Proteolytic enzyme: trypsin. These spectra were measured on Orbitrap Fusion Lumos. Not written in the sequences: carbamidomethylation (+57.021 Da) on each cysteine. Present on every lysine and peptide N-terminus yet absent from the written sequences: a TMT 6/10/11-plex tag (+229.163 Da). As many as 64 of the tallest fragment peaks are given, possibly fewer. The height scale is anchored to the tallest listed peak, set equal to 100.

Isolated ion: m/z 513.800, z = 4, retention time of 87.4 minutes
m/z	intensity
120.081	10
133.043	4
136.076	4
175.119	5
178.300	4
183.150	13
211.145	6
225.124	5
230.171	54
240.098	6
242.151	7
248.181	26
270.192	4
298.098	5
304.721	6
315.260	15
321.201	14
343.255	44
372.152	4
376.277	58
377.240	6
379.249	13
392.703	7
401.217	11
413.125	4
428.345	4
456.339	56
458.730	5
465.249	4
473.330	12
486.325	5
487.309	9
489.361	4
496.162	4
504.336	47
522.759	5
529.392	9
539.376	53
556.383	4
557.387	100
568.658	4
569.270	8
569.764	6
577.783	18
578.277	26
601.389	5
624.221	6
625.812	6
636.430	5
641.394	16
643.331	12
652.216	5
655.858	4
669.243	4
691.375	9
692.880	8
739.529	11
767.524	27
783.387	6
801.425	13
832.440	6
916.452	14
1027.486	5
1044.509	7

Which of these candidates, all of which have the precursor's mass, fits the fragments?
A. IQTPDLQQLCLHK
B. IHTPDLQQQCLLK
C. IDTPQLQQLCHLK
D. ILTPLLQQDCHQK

(D)

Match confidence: secure
Assignments: 133.043: imm C(cam), 183.150: internal-PL-CO, 211.145: internal-PL, 230.171: tag ion, 242.151: internal-LQ, 298.098: internal-CH, 315.260: a1, 321.201: y3++, 343.255: b1, 372.152: internal-QQD, 376.277: y1, 392.703: y4-NH3++, 401.217: y4++, 413.125: internal-DCH, 428.345: a2, 456.339: b2, 458.730: y5++, 486.325: y2-H2O, 487.309: y2-NH3, 504.336: y2, 522.759: y6++, 529.392: a3, 539.376: b3-H2O, 557.387: b3, 577.783: y7-H2O++, 578.277: y7-NH3++, 636.430: b4-H2O, 641.394: y3, 643.331: y8++, 739.529: a5, 767.524: b5, 801.425: y4, 916.452: y5, 1027.486: y6-NH3, 1044.509: y6